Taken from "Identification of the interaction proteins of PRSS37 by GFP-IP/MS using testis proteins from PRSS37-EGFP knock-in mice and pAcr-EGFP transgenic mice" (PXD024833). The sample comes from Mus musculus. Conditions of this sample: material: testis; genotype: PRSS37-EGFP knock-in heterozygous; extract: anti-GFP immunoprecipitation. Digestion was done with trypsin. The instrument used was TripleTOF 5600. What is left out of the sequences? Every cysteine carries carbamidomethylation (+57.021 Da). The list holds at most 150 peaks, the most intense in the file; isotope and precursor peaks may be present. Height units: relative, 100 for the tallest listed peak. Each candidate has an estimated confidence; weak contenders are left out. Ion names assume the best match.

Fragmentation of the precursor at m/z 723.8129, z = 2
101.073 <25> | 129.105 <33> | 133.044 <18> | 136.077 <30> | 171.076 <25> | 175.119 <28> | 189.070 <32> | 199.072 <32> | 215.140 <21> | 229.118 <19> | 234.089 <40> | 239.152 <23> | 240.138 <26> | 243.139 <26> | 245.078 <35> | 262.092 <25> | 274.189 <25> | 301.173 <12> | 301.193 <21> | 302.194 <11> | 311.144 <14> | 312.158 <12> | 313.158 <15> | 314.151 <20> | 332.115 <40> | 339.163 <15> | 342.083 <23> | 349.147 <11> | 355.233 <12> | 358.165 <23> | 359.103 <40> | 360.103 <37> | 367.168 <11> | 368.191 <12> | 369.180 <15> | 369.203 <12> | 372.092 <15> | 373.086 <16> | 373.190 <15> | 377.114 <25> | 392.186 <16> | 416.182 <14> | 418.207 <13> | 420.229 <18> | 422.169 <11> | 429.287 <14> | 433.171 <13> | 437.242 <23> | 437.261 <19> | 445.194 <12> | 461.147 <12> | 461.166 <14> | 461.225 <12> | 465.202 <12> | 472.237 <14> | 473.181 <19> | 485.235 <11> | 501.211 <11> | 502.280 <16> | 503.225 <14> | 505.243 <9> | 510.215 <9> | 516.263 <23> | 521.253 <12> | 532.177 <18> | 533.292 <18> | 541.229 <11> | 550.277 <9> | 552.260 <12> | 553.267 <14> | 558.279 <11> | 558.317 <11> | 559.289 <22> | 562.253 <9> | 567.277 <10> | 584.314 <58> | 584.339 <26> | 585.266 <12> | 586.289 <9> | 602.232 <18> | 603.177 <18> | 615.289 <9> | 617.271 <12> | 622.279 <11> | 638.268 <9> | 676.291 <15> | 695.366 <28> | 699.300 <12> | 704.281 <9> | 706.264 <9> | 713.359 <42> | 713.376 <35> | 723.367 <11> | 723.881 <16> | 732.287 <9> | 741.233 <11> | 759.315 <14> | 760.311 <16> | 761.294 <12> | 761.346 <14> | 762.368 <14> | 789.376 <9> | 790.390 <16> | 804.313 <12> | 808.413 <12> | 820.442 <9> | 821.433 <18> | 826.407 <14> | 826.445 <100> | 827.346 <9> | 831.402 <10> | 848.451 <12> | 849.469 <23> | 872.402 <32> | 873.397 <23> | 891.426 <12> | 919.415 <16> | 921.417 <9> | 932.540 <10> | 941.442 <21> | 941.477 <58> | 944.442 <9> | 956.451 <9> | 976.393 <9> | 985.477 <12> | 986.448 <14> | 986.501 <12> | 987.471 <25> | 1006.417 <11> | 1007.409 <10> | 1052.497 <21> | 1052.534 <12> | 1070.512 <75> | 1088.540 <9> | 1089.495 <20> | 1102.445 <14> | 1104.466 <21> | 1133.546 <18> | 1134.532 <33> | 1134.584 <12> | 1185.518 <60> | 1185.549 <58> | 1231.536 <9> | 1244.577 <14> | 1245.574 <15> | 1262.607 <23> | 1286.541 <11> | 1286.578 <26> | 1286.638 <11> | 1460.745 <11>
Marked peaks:
m/z 175.12: y1+ +R
m/z 274.19: y2+ +V
m/z 437.24: y3+ +Y
m/z 584.31: y4+ +F
m/z 713.36: y5+ +E
m/z 826.45: y6+ +L
m/z 941.48: y7+ +D
m/z 1070.51: y8+ +E
m/z 1185.55: y9+ +D
m/z 1286.58: y10+ +T
m/z 377.11: b3+ +CTD
m/z 420.23: y3-NH3+
m/z 1052.50: y8-H2O+
m/z 359.10: b3-H2O+
m/z 603.18: b5-H2O+
m/z 133.04: a1+
m/z 234.09: a2+
m/z 360.10: int(DED)
m/z 553.27: int(LEFY)
m/z 136.08: Imm-Y
Suggested sequence: CTDEDLEFYVR
Est. probability: 99%
Modified residues: only the fixed ones; Formula: C62H91N15O23S; Monoisotopic mass: 1445.6133 Da; Source protein: Intraflagellar transport protein 52 homolog (Ift52, Q62559); Organism: Mus musculus; Order not shown by the fragments: none